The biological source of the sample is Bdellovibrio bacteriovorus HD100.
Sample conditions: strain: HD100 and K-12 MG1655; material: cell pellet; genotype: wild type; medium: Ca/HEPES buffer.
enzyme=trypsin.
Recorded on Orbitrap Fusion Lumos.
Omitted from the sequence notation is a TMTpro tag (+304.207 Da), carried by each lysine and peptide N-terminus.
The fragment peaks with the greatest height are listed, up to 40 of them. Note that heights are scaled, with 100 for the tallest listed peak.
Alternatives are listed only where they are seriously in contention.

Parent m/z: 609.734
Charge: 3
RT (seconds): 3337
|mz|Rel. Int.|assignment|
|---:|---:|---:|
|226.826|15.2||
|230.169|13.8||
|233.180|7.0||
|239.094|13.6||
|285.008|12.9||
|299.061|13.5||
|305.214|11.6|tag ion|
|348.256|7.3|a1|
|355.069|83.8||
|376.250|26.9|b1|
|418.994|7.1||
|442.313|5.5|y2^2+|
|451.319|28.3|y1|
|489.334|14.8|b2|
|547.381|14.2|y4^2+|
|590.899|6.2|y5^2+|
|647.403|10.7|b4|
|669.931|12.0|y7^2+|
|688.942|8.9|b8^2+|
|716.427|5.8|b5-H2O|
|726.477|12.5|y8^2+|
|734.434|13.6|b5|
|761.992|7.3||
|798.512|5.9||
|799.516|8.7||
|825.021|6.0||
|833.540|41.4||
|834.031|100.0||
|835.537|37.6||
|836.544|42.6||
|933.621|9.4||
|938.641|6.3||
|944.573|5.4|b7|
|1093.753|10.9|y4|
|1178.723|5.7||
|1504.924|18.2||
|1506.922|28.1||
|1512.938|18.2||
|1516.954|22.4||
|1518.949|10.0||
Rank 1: ALGTSPIKK
Assignment confidence: 0.99
Modifications: only the fixed ones; Formula: C65[13C]21H150N14[15N]6O21; Explained intensity: 27%; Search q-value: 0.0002; Organism: Bdellovibrio bacteriovorus; Observed mass: 1826.180 Da; Residues the ladder does not order: G3-T4, P6-I7